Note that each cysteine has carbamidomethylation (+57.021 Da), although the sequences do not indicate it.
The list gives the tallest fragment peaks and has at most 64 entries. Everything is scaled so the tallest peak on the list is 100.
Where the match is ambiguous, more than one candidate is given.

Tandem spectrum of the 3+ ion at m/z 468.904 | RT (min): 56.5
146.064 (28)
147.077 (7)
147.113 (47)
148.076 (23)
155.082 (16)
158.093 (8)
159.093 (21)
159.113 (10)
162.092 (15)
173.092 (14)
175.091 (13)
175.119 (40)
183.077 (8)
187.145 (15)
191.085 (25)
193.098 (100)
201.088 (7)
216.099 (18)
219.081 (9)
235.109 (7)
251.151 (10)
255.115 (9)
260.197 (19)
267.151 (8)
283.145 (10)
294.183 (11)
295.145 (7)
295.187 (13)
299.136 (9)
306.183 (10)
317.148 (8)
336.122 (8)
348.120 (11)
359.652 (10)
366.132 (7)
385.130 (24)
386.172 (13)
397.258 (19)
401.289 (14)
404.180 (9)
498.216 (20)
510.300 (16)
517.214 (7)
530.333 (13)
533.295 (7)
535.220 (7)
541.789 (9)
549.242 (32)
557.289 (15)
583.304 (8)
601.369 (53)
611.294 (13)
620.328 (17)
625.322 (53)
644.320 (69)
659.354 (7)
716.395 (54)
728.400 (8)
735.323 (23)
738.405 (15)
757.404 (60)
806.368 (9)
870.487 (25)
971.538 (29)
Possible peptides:
1. MSSQTLLSCHLK: 99%
Modified residues: only the fixed ones | Explained intensity: 33% | Backbone bonds with an ion: 9 of 11 | Protein's organism: Bombyx mori | Precursor neutral mass: 1403.690 Da
Identified fragments:
- 644.320: y_5
- 757.404: y_6
- 147.113: y_1
- 971.538: y_8
- 191.085: a_2
- 870.487: y_7
- 385.130: internal-SCH
- 498.216: internal-LSCH
- 260.197: y_2
- 397.258: y_3
- 557.289: y_4
- 541.789: y_9-NH3(2+)
- 404.180: internal-SSQT
- 219.081: b_2
- 299.136: internal-SQT-H2O
- 317.148: internal-SQT
- 535.220: b_5
- 517.214: b_5-H2O

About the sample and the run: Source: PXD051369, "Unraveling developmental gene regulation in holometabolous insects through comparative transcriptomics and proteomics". Sample species: Bombyx mori. Sample conditions: material: whole animal; time: pupa, day 3 post-pupation; stage: pupa. The protease here was trypsin. Fragmentation by HCD; spectra measured on Orbitrap Exploris 480.